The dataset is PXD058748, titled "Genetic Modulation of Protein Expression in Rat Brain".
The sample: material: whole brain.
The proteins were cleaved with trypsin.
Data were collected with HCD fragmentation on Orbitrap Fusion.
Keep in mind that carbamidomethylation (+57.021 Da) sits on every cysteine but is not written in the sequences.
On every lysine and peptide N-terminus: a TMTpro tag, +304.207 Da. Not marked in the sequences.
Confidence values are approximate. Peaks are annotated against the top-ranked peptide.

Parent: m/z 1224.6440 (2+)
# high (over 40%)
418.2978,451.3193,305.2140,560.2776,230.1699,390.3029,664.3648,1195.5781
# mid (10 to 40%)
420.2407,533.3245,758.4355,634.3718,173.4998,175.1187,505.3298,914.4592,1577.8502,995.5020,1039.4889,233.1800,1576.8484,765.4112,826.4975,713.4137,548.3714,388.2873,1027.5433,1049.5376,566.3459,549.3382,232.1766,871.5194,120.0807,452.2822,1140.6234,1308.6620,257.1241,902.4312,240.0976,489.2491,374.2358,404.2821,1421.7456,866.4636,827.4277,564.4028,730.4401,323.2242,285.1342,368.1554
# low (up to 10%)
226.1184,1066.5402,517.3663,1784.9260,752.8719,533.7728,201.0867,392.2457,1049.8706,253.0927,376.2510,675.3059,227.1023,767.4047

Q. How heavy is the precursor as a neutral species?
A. Mass (neutral) 2447.273 Da, computed as (m/z − 1.00728) × 2.

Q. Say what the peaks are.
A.
418.2978 b1
305.2140 cleaved tag
560.2776 y4
390.3029 a1
664.3648 b3
1195.5781 y10
175.1187 y1
914.4592 b5
1039.4889 y8
1027.5433 b6
549.3382 b2
1140.6234 b7
1308.6620 y11
902.4312 y7
1421.7456 y12
827.4277 b4
1784.9260 y15
675.3059 y5

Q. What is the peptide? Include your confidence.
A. IMDYSLLLGVHNIDQQER (confidence 99%)

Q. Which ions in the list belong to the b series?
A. b1, b2, b3, b4, b5, b6 and b7.

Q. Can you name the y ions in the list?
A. y1, y4, y5, y7, y8, y10, y11, y12 and y15.